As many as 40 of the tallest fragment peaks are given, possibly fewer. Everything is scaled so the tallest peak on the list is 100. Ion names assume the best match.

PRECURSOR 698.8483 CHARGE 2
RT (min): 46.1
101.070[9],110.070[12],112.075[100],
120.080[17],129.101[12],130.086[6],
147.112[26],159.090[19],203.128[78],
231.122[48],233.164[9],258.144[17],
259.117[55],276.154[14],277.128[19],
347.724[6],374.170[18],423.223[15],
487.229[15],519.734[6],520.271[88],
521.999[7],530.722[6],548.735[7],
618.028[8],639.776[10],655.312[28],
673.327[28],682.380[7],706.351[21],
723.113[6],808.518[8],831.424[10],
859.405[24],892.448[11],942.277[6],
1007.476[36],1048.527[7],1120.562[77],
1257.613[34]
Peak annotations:
immonium H	110.070
a1	112.075
immonium F	120.080
y1-H2O	129.101
y1-NH3	130.086
y1	147.112
immonium W	159.090
y2-H2O	258.144
b2-H2O	259.117
y2	276.154
b2	277.128
int. PFE	374.170
y3	423.223
b4-H2O	487.229
y4	520.271
b6-H2O	673.327
y5	706.351
b7-H2O	859.405
y7	892.448
y8	1007.476
y9	1120.562
y10	1257.613
Putative IDs:
  [+42.0106]-PHIDSVWPFEK (0.99)
Molecular formula: C67H93N15O18 | Calculated mass: 1395.6823 Da | Organism: Homo sapiens | Measured neutral mass: 1395.682 Da | Residues whose order the peaks leave open: S5-V6

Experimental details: The sample derives from Homo sapiens. The proteins had been digested by trypsin. These are HCD spectra.